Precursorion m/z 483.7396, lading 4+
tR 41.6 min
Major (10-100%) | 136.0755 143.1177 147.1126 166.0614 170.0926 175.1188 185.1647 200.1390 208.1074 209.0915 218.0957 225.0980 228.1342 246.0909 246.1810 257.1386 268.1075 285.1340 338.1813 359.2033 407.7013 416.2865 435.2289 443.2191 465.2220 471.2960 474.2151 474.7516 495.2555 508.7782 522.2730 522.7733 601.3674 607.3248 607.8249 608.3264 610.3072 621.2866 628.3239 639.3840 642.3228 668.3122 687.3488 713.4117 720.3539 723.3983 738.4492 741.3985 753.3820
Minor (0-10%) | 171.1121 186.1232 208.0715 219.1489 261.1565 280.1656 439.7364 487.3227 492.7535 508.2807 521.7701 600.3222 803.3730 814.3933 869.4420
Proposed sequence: GKDGEFTNVVAGFNHPSR, 0.90
Mods: none | Theoretical neutral mass: 1930.9286 Da | Bond coverage: 7 of 17 | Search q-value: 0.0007 | Measured neutral mass: 1930.929 Da
Annotated peaks:
  175.12 y(1)
  186.12 b(2)
  359.20 y(3)
  407.70 y(7)²⁺
  443.22 y(8)²⁺
  492.75 y(9)²⁺
  610.31 y(5)
  814.39 y(7)

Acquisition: The biological source of the sample is Maribacter sp. MAR_2009_72. Experimental condition: strain: MAR_2009_72 (DSM 29384); material: cells; medium: HaHa_100V with 0.3 g/L casamino acids; treatment: galactose; dose: 2 g/L; time: harvest at OD600 0.25. Protein digestion was performed with trypsin. Fragmentation was carried out by HCD, with Q Exactive HF as the instrument.